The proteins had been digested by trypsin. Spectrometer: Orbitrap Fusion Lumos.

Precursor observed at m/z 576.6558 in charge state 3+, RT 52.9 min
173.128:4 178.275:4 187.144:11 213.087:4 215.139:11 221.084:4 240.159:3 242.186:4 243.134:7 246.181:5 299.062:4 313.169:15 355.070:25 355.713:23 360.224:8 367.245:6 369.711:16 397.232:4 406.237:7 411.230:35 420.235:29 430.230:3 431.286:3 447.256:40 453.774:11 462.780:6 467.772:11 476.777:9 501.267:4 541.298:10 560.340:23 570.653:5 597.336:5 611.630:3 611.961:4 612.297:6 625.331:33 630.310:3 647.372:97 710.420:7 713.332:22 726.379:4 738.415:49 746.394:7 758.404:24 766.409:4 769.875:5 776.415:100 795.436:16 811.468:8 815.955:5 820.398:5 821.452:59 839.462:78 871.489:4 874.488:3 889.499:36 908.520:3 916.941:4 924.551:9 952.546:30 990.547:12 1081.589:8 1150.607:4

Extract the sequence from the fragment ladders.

The neutral mass is 1726.946 Da for the 3+ precursor at m/z 576.6558.

y fragments, read from the C-terminus, starting with one water and one proton (19.018):
y2 246.181: +227.163 = possibly K + V
y3 360.224: +114.043 = N
y4 447.256: +87.032 = S
y5 560.340: +113.084 = L/I
y6 647.372: +87.032 = S
y7 776.415: +129.043 = E
y8 889.499: +113.084 = L/I
y9 990.547: +101.048 = T
Intact peptide (MH+) less the final y ion: 737.41 = an unresolved gap

b series | from N-terminus | start H+ (1.007):
b? 367.245: +366.238 = an unresolved gap
b? 625.331: +258.086 = possibly E + E
b? 738.415: +113.084 = L/I
b? 839.462: +101.047 = T
b? 952.546: +113.084 = L/I
b? 1081.589: +129.043 = E

So far the sequence reads [366.238][258.086]LTLESLSN[227.163], with masses in place of the unread parts. L is written for L/I.

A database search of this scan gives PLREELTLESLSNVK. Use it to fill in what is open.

366.238: PLR, 366.238 by calculation
258.086: EE, 258.085 by calculation
227.163: VK, 227.163 by calculation
The whole peptide comes to 1726.947 Da, against 1726.946 measured.

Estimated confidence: almost certain
Labelled peaks: internal LT-CO at 187.14; internal LT at 215.14; internal EL at 243.13; y(2) at 246.18; b(5)++ at 313.17; y(3) at 360.22; b(3) at 367.25; b(6)++ at 369.71; b(7)-H2O++ at 411.23; b(7)++ at 420.24; y(4)-NH3 at 430.23; y(4) at 447.26; b(8)-H2O++ at 467.77; b(8)++ at 476.78; b(9)++ at 541.30; y(5) at 560.34; precursor-H2O+++ at 570.65; a(5) at 597.34; b(5) at 625.33; y(6) at 647.37; a(6) at 710.42; b(6) at 738.42; y(7)-H2O at 758.40; y(7) at 776.42; a(7) at 811.47; y(14)++ at 815.96; b(7)-H2O at 821.45; b(7) at 839.46; y(8)-H2O at 871.49; y(8) at 889.50; a(8) at 924.55; b(8) at 952.55; y(9) at 990.55; b(9) at 1081.59; b(10)-H2O at 1150.61